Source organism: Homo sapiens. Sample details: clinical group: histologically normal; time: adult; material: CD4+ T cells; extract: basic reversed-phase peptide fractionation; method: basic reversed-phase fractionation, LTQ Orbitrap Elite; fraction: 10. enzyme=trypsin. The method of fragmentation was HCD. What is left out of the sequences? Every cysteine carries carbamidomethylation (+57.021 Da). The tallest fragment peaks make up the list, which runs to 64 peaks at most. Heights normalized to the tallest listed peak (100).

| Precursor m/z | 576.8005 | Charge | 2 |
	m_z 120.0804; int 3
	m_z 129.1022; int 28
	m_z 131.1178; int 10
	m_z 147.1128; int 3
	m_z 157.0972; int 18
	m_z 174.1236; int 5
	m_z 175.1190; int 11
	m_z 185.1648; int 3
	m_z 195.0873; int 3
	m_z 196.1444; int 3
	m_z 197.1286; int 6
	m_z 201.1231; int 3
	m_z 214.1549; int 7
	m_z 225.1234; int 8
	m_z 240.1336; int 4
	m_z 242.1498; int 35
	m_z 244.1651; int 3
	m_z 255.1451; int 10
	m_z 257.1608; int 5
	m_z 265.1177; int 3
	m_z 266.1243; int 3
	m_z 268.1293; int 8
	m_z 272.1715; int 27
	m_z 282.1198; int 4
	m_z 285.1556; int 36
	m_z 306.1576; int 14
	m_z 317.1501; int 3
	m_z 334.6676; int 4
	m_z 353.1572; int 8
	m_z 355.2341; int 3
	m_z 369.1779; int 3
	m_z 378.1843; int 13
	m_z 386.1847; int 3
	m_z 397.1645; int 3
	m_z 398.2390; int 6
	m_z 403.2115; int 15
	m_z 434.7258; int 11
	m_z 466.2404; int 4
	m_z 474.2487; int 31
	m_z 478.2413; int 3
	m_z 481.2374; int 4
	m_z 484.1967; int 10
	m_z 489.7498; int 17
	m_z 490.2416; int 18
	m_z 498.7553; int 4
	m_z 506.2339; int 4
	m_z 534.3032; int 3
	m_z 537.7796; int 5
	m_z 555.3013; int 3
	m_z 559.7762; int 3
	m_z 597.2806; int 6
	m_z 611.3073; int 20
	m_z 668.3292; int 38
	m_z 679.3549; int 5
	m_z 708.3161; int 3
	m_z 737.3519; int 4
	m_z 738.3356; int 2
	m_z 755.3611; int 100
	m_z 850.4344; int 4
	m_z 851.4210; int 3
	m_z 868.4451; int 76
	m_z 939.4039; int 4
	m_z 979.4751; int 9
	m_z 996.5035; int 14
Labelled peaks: y_7 (755.3611); y_8 (868.4451); y_6 (668.3292); b_2 (285.1556); QL internal (242.1498); y_4 (474.2487); a_1 (129.1022); y_2 (272.1715); y_5 (611.3073); y_9-NH3++ (490.2416); b_1 (157.0972); b_9++ (489.7498); y_3 (403.2115); y_9 (996.5035); y_5++ (306.1576); y_7++ (378.1843); y_8++ (434.7258); y_1 (175.1190); y_2-NH3 (255.1451); y_9-NH3 (979.4751); b_2-NH3 (268.1293); SGHA internal (353.1572); QL-CO internal (214.1549); b_3 (398.2390); b_6 (679.3549); a_2 (257.1608); SGH internal (282.1198); y_7-H2O (737.3519); y_8-H2O (850.4344); y_6++ (334.6676); y_9++ (498.7553); GHA internal (266.1243); y_3-NH3 (386.1847); GHAM internal (397.1645); LS internal (201.1231); GH internal (195.0873); y_7-H2O++ (369.1779); y_8-NH3 (851.4210); y_7-NH3 (738.3356)
Leading candidate: (carb)-LQLSGHAMPR
Conf.: firm
Competing matches: -
PTMs: carbamylation on the N-terminus
Formula: C48H81N17O14S
Theoretical neutral mass: 1151.5870 Da
Matched intensity: 85%
Cleavages seen: 9 of 9
Protein: Stromal interaction molecule 1 (STIM1, Q13586)
Protein's organism: Homo sapiens
Observed mass: 1151.586 Da
Residues whose order the peaks leave open: none